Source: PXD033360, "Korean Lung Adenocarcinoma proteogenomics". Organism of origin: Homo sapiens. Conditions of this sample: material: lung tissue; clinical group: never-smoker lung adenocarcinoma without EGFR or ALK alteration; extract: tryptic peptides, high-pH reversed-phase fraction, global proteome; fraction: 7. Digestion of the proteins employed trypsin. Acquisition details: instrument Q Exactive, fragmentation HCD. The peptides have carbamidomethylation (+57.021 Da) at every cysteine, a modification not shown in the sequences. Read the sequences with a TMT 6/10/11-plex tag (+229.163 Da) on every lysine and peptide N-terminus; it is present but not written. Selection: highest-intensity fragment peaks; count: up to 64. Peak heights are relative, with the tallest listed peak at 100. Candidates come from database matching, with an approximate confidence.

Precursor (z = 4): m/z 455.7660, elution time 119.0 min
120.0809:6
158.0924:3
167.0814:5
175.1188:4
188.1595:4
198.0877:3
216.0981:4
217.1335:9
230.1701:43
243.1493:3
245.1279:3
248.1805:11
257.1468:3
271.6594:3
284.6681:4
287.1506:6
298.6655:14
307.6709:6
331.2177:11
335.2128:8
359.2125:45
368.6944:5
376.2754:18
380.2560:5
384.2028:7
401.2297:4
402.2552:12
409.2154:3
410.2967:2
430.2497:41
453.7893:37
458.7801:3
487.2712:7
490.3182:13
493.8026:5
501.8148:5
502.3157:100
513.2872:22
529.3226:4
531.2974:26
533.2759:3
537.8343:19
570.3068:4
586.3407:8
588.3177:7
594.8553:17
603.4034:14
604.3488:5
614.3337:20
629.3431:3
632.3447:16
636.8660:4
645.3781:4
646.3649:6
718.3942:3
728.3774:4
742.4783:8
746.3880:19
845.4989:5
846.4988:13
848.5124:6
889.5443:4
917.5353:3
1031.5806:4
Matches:
1) EATTNAPFRLNK, 99%
Modifications: only the fixed ones; Molecular formula: C75[13C]8H136N20[15N]2O23; Calculated monoisotopic mass: 1819.0358 Da; Explained intensity: 79%; Protein match: Leukocyte elastase inhibitor (SERPINB1, P30740); Species: Homo sapiens; Measured neutral mass: 1819.035 Da; Residues whose order the peaks leave open: none
Interpreted peaks:
502.3157	y6^2
359.2125	b1
230.1701	whole tag
430.2497	b2
453.7893	y5^2
531.2974	b3
513.2872	b3-18
614.3337	b4-18
746.3880	b5
537.8343	y7^2
376.2754	y1
594.8553	y8^2
632.3447	b4
603.4034	y3
490.3182	y2
402.2552	a2
331.2177	a1
217.1335	internal PF-28
586.3407	y8-17^2
335.2128	y6^3
742.4783	y4-17
120.0809	imm(F)
380.2560	y4^2
493.8026	y6-17^2
604.3488	a4
401.2297	internal PFR
889.5443	y5-17
529.3226	y7-17^2
216.0981	internal TN
636.8660	y9-17^2
728.3774	b5-18
645.3781	y9^2
198.0877	internal TN-18
245.1279	internal PF
718.3942	a5